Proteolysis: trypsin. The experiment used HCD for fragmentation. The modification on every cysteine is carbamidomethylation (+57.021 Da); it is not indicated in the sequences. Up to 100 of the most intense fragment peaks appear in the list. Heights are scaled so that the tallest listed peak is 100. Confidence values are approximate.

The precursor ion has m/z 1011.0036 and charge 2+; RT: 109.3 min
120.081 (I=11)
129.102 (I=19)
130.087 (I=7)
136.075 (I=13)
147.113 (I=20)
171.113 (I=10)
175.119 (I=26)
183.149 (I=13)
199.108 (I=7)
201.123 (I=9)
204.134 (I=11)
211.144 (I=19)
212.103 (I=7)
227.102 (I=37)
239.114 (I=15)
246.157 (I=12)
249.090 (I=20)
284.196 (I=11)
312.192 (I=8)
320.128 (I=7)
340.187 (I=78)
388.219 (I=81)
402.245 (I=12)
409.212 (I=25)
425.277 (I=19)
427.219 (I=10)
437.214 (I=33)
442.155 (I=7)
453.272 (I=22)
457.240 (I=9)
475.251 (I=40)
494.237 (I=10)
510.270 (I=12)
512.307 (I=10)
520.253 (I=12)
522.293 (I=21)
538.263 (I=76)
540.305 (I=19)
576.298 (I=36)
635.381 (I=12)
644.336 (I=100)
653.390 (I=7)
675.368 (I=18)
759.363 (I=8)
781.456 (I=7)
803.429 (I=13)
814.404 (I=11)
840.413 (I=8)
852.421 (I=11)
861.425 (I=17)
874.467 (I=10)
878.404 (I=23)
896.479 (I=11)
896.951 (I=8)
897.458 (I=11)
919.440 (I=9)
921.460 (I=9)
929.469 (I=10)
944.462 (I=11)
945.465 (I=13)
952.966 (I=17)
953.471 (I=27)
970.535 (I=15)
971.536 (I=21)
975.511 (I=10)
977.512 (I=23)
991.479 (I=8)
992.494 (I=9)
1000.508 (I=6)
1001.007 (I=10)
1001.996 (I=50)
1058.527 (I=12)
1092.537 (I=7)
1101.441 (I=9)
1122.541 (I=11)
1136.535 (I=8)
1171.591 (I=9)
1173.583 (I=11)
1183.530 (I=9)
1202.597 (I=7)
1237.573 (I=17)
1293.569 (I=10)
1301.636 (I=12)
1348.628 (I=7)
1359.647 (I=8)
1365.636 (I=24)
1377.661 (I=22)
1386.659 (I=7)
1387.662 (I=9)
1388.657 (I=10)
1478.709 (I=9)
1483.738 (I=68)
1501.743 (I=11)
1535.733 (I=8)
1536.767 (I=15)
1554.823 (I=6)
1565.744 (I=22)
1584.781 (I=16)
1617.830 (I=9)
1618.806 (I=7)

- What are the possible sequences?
  DLAHTPSQLEGLDPATEAR (0.99)

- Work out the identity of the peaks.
  - 175.12: y_1
- 201.12: a_2
- 246.16: y_2
- 437.21: b_4
- 510.27: a_5
- 520.25: b_5-18
- 538.26: b_5
- 644.34: y_6
- 759.36: y_7
- 852.42: y_16-18^2
- 861.43: y_16^2
- 896.95: y_17^2
- 897.46: y_17^2+i
- 929.47: y_9
- 945.47: b_9-18
- 953.47: y_18^2
- 1002.00: parent-18^2
- 1058.53: y_10
- 1092.54: b_10
- 1171.59: y_11
- 1359.65: b_13-18
- 1377.66: b_13
- 1483.74: y_14
- 1584.78: y_15
Probably co-isolated: IPEISIQDM[Oxidation]TAQVTSPSGK, 2+, precursor 1009.51. Ions: y_1 147.11, y_2 204.13, b_2 211.14, b_3 340.19, y_4 388.22, b_4 453.27, y_5 475.25, b_5 540.31, y_6 576.30, b_6 653.39, y_7 675.37, y_8 803.43, y_9 874.47, y_10 975.51, y_11 1122.54, y_12 1237.57, y_13 1365.64, y_14 1478.71, y_15 1565.74